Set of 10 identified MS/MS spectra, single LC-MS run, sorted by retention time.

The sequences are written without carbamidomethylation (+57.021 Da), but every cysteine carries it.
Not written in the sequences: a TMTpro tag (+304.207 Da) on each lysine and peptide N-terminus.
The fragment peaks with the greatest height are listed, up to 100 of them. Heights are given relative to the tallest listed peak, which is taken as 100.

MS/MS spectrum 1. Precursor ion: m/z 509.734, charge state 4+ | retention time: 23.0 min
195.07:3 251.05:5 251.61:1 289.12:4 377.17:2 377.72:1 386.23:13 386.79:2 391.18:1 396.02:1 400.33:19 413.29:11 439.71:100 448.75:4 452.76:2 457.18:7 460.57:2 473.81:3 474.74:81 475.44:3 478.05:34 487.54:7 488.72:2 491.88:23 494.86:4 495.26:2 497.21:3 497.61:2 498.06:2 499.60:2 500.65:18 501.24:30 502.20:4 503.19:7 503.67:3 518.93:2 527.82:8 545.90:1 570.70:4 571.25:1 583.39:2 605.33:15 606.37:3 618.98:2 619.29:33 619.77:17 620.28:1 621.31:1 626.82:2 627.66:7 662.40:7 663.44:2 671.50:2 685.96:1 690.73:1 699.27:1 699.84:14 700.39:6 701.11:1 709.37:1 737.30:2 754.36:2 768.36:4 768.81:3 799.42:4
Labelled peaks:
ion	m/z
y_3 +GGR	289.12
y_5 +PD	501.24
y_13^2	619.29
y_13^3	413.29
y_15^3 +GH	478.05
b_4	605.33
b_6 +GH	799.42
b_6^2	400.33
b_13^2	699.84
b_14^2 +H	768.36
y_4-H2O	386.23
y_10-H2O^2 or b_7-H2O^2	439.71
y_5+i	502.20
b_4+i	606.37
Match: GAGDGHPDESGGGHPDGGR (confident, 99%)
Mods: only the fixed ones
Theoretical neutral mass: 2034.9064 Da

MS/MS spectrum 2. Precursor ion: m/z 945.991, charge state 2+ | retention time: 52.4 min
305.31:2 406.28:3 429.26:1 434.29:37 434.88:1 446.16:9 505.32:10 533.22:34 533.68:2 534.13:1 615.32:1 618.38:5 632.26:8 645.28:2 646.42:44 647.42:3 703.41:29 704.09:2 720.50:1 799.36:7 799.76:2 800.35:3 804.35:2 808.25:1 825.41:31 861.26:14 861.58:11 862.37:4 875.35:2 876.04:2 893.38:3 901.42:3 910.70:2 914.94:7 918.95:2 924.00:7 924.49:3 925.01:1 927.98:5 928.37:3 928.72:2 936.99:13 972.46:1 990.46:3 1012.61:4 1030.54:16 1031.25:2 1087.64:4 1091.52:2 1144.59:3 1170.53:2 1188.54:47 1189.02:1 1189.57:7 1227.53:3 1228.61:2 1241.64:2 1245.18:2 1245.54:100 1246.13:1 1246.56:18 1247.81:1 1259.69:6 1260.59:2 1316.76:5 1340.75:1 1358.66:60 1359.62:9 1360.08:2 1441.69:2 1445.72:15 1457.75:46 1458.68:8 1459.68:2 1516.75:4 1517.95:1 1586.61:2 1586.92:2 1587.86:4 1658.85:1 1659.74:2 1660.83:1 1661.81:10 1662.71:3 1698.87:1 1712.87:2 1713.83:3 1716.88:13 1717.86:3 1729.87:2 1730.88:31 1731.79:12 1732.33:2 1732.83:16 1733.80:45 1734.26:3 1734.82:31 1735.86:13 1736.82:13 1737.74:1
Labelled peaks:
ion	m/z
y_4	446.16
y_6 +GE	632.26
y_8 +TA	804.35
y_9 +G	861.26
y_10 +E	990.46
y_11 +T	1091.52
y_12 +P	1188.54
y_13 +G	1245.54
y_14 +L	1358.66
y_15 +V	1457.75
b_1 +E	434.29
b_2 +V	533.22
b_3 +L	646.42
b_6 +GPT	901.42
b_7 +E	1030.54
b_8 +G	1087.64
b_10 +TA	1259.69
b_11 +G	1316.76
b_12 +E	1445.72
b_13 +A	1516.75
b_14 +A	1587.86
b_15 +E	1716.88
y_13-H2O	1227.53
b_7-H2O	1012.61
b_10-H2O	1241.64
b_15-H2O	1698.87
a_1	406.28
a_2	505.32
a_3	618.38
b_4 or y_7	703.41
precursor-H2O^2	936.99
b_3+i	647.42
b_10+i	1260.59
y_14+i	1359.62
y_15+i	1458.68
b_13+i	1517.95
b_15+i	1717.86
Match: EVLGPTEGTAGEAAER (confident, 99%)
Mods: only the fixed ones
Theoretical neutral mass: 1889.9655 Da

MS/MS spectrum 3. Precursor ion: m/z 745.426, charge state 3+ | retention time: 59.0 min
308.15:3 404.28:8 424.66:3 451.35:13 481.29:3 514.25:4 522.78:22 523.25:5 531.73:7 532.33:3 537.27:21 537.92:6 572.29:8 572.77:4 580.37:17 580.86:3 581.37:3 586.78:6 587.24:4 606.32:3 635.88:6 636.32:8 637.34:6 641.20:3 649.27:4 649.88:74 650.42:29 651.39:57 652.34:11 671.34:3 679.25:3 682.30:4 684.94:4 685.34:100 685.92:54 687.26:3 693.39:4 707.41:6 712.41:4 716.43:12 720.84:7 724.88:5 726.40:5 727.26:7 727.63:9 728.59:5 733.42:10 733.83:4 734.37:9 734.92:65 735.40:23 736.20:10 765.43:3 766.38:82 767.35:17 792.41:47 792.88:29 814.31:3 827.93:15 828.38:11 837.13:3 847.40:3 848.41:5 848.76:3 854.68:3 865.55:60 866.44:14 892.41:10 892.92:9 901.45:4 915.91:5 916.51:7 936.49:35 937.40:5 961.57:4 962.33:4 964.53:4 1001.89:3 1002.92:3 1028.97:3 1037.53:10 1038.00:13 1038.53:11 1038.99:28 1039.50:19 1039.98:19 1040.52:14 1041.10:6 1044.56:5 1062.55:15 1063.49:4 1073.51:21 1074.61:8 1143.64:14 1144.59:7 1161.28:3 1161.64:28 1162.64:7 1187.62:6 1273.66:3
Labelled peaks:
ion	m/z
y_1 +K	451.35
y_2 +E	580.37
y_3 +A	651.39
y_4 +D	766.38
y_6 +AV	936.49
y_7 +H	1073.51
y_7^2	537.27
y_8^2 +V	586.78
y_9 +T	1273.66
b_1 +V	404.28
b_3 +TT	606.32
b_6 +QNL	961.57
b_7 +T	1062.55
b_7^2	531.73
b_8 +V	1161.64
b_9^2 +H	649.88
b_10^2 +A	685.34
b_11^2 +V	734.92
b_12^2 +D	792.41
b_13^2 +A	827.93
b_14^2 +E	892.41
b_4-H2O	716.43
b_7-H2O	1044.56
b_7-H2O^2	522.78
b_8-H2O	1143.64
b_8-H2O^2	572.29
y_5 or y_13^2	865.55
y_3+i	652.34
y_4+i	767.35
y_6+i	937.40
b_7+i	1063.49
y_7+i	1074.61
b_8+i	1162.64
Match: VTTQNLTVHAVDAEK (confident, 99%)
Mods: only the fixed ones
Theoretical neutral mass: 2233.2563 Da

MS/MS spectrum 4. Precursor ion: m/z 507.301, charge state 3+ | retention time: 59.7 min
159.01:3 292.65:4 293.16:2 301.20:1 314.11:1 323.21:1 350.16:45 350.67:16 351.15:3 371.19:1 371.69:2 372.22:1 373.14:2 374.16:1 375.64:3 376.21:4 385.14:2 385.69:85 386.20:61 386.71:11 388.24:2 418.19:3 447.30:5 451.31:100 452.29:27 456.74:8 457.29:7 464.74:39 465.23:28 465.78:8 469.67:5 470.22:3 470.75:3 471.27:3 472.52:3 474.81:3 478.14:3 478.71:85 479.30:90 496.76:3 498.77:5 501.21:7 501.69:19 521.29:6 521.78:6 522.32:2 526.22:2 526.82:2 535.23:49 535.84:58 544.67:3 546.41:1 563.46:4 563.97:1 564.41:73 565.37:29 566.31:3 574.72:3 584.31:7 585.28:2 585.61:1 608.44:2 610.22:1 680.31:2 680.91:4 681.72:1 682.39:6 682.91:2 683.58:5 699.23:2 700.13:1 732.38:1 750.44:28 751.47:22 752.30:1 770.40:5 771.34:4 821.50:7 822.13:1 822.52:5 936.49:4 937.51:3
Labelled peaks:
ion	m/z
y_1 +K	451.31
y_2 +L	564.41
y_3 +W	750.44
y_4 +A	821.50
y_5 +D	936.49
b_1 +A	376.21
b_2 +A	447.30
b_3 +H	584.31
b_3^2	292.65
b_4^2 +D	350.16
b_5 +A	770.40
b_5^2	385.69
b_6^2 +W	478.71
b_7^2 +L	535.23
precursor-H2O^3	501.69
imm. W	159.01
y_1+i	452.29
y_2+i	565.37
b_3+i	585.28
Match: AAHDAWLK (confident, 99%)
Mods: only the fixed ones
Theoretical neutral mass: 1518.8804 Da

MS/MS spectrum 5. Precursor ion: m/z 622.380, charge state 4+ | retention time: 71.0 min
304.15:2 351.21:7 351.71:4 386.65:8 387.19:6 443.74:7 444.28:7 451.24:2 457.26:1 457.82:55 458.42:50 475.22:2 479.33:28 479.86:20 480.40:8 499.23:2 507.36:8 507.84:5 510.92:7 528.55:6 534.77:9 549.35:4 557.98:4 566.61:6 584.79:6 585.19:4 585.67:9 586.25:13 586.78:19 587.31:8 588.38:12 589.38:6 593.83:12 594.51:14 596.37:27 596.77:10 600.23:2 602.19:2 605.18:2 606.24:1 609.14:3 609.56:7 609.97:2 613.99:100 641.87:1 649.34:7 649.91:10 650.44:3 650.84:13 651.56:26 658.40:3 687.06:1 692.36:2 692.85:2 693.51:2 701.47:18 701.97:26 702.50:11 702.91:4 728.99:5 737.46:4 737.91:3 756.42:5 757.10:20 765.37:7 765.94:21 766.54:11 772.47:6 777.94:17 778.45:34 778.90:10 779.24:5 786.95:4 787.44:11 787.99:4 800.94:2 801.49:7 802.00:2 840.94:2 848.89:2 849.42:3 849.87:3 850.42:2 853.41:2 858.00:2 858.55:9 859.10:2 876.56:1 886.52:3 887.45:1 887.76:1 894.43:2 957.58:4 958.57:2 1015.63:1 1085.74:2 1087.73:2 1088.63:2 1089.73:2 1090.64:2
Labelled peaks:
ion	m/z
y_5^2	457.82
y_6^2 +V	507.36
y_9^2 +EGT	650.84
y_11^2 +QT	765.94
y_14^3 +ANA	596.37
b_3 +AVL	588.38
b_5 +LA	772.47
b_6 +N	886.52
b_7 +A	957.58
b_9^2 +QT	593.83
b_13^2	787.44
b_13-H2O^2	777.94
b_4 or y_10^2	701.47
b_6+i	887.45
b_7+i	958.57
Match: AVLLANAQTEGTVPPLKR (confident, 99%)
Mods: only the fixed ones
Theoretical neutral mass: 2485.4877 Da

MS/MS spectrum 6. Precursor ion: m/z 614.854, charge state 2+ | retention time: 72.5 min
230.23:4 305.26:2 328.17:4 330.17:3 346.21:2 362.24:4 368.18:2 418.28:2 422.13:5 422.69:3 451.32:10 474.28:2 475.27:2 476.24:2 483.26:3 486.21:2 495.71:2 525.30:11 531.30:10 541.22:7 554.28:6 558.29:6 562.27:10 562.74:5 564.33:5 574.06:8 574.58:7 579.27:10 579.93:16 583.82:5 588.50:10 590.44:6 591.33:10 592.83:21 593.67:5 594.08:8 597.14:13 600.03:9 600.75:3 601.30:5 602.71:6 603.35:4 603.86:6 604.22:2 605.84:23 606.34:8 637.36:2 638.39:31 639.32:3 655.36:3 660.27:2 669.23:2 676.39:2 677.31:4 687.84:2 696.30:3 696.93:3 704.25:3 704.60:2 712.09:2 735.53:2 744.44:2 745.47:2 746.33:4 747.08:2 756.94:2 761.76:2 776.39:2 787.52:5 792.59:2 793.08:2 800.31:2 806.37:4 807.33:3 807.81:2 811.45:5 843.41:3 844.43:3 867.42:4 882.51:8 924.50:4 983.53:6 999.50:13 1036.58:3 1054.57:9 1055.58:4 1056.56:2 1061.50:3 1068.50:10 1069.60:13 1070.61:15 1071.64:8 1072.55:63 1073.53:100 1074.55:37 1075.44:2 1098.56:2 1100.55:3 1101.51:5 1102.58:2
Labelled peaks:
ion	m/z
y_5	591.33
y_7 +YL	867.42
b_1 +G	362.24
b_2 +Y	525.30
b_3 +L	638.39
b_4 +P	735.53
b_5 +F	882.51
b_6 +T	983.53
b_7 +A	1054.57
y_3-NH3	330.17
y_4-H2O	476.24
b_7-H2O	1036.58
precursor-H2O^2	605.84
b_3+i	639.32
b_7+i	1055.58
Match: GYLPFTAR (probable, 90%)
Mods: only the fixed ones
Theoretical neutral mass: 1227.6936 Da

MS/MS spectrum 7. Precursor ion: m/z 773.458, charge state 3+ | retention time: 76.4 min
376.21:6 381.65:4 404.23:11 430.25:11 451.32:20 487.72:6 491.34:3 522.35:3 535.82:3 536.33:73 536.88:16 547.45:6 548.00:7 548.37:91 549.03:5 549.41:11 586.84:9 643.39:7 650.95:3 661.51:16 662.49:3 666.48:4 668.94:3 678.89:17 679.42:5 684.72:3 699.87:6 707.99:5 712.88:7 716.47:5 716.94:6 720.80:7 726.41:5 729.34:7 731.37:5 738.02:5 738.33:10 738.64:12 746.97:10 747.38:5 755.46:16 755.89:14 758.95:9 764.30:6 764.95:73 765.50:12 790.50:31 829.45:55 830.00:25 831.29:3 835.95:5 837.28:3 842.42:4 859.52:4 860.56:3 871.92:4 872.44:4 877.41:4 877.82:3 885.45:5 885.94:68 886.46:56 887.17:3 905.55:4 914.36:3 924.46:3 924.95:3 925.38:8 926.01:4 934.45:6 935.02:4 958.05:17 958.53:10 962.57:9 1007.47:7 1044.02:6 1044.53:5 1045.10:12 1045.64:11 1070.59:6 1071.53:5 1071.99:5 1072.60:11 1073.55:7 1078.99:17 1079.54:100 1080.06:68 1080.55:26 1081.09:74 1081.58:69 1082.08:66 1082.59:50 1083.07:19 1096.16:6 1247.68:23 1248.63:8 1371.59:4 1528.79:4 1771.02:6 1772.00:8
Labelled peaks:
ion	m/z
y_1 +K	451.32
y_2 +P	548.37
y_3 +L	661.51
y_4 +E	790.50
y_5 +D	905.55
y_6 +G	962.57
y_9 +TLA	1247.68
y_15^2	958.05
b_1 +V	404.23
b_2 +S	491.34
b_5 +LVR	859.52
b_5^2	430.25
b_7^2 +PD	536.33
b_8^2 +T	586.84
b_10^2 +LA	678.89
b_12 +GD	1528.79
b_12^2	764.95
b_13^2 +E	829.45
b_14 +L	1771.02
b_14^2	885.94
b_15^2 +P	934.45
b_12-H2O^2	755.89
a_1	376.21
y_3+i	662.49
y_9+i	1248.63
Match: VSLVRPDTLAGDELPK (confident, 99%)
Mods: only the fixed ones
Theoretical neutral mass: 2317.3502 Da

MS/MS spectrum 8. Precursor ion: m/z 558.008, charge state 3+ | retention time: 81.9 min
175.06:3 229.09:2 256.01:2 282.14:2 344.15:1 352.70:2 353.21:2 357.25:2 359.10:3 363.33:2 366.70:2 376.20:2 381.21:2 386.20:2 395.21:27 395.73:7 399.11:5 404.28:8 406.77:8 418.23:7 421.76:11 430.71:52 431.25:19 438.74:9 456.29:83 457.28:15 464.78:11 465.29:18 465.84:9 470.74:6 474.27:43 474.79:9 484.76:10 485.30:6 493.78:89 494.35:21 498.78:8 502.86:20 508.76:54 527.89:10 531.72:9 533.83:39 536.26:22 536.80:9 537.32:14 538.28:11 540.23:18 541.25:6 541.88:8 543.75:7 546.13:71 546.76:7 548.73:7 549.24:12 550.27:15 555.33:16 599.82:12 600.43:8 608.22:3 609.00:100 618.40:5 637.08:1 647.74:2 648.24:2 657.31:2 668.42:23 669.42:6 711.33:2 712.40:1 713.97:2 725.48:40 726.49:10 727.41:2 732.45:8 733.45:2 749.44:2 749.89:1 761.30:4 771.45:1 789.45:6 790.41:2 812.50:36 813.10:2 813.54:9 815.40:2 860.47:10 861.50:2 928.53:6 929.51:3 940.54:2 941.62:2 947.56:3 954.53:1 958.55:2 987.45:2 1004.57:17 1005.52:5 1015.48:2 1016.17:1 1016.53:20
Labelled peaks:
ion	m/z
y_1 +R	175.06
y_3 +LA	359.10
y_4 +P	456.29
y_5 +V	555.33
y_6 +I	668.42
y_7 +G	725.48
y_8 +S	812.50
y_8^2	406.77
y_10 +GA	940.54
y_10^2	470.74
y_11^2 +N	527.89
b_1 +L	418.23
b_3 +SL	618.40
b_4 +N	732.45
b_5 +G	789.45
b_6 +A	860.47
b_7 +S	947.56
b_7^2	474.27
b_8 +G	1004.57
b_8^2	502.86
b_10^2 +IV	609.00
b_3-H2O	600.43
b_7-H2O^2	465.29
b_8-H2O^2	493.78
b_10-H2O^2	599.82
y_4+i	457.28
y_6+i	669.42
y_7+i	726.49
b_4+i	733.45
b_5+i	790.41
b_6+i	861.50
b_8+i	1005.52
Match: LSLNGASGIVPLAR (confident, 99%)
Mods: only the fixed ones
Theoretical neutral mass: 1671.0004 Da

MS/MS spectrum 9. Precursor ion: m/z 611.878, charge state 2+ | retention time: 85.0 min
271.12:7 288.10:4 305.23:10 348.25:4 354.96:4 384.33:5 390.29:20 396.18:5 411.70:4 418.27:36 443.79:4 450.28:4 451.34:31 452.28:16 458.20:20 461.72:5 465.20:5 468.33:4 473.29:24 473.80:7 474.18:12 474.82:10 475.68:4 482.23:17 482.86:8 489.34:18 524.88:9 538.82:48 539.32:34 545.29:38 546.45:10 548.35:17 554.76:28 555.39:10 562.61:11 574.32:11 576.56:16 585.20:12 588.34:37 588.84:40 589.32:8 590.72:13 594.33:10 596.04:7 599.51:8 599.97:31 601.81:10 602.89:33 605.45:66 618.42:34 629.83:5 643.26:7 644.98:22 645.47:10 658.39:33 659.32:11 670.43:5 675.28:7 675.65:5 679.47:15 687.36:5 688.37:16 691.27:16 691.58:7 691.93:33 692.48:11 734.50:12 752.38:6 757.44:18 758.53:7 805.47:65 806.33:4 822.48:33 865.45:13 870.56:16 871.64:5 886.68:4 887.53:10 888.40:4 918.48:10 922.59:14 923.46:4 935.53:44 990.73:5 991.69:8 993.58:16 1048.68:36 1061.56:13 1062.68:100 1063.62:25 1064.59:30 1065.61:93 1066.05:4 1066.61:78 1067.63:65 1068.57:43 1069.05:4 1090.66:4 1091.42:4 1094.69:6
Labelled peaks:
ion	m/z
y_2 +LR	288.10
y_4 +FL	548.35
y_5 +G	605.45
y_6 +E	734.50
y_7 +A	805.47
b_1 +I	418.27
b_2 +A	489.34
b_3 +E	618.42
b_4 +G	675.28
b_5 +F	822.48
b_6 +L	935.53
b_7 +L	1048.68
y_2-NH3	271.12
y_3-NH3	384.33
a_1	390.29
precursor-H2O^2	602.89
y_7+i	806.33
Match: IAEGFLLR (confident, 99%)
Mods: only the fixed ones
Theoretical neutral mass: 1221.7406 Da

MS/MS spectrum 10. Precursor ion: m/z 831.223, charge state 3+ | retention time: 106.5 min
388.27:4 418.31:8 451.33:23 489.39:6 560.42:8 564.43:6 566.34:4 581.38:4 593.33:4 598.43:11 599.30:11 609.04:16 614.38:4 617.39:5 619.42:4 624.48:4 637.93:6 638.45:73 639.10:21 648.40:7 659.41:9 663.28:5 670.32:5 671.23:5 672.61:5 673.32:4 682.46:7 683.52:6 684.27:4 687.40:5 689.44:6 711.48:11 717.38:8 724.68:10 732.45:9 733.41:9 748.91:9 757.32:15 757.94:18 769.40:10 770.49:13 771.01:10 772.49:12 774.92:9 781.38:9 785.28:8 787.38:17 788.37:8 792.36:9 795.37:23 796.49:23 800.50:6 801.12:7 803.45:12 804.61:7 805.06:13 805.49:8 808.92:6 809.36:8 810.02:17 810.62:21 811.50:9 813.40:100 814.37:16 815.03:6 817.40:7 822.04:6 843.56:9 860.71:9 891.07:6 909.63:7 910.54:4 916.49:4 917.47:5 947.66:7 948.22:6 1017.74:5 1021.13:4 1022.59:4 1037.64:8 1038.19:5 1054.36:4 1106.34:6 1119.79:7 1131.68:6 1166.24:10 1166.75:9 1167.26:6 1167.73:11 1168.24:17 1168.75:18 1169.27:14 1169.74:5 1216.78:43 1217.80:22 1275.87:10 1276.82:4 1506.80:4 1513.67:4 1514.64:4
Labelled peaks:
ion	m/z
y_1 +K	451.33
y_2 +F	598.43
y_3 +L	711.48
y_4 +V	810.62
y_5 +V	909.63
y_7 +PL	1119.79
y_8 +P	1216.78
y_8^2	609.04
y_10^2 +AK	860.71
y_14^2	1037.64
b_1 +L	418.31
b_2 +A	489.39
b_4 +AV	659.41
b_5 +I	772.49
b_6 +A	843.56
b_7 +K	1275.87
b_7^2	638.45
b_10^2 +PPL	792.36
b_12^2 +VV	891.07
b_13^2 +L	947.66
y_2-NH3	581.38
y_4+i	811.50
y_5+i	910.54
y_8+i	1217.80
b_7+i	1276.82
Match: LAAVIAKPPLVVLFK (confident, 99%)
Mods: only the fixed ones
Theoretical neutral mass: 2490.6487 Da

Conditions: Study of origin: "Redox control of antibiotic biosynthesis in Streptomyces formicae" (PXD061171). Taxonomy: Streptomyces formicae. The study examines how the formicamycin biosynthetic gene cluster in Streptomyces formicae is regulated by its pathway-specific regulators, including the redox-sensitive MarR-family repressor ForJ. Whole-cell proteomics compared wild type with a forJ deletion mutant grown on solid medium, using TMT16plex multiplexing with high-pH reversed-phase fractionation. The sample: material: whole-cell biomass; medium: SFM agar; time: 5 days growth. The protease used was trypsin. MS2 spectra: CID, acquired on Orbitrap Eclipse. Fragment m/z values are accurate only to about 0.5.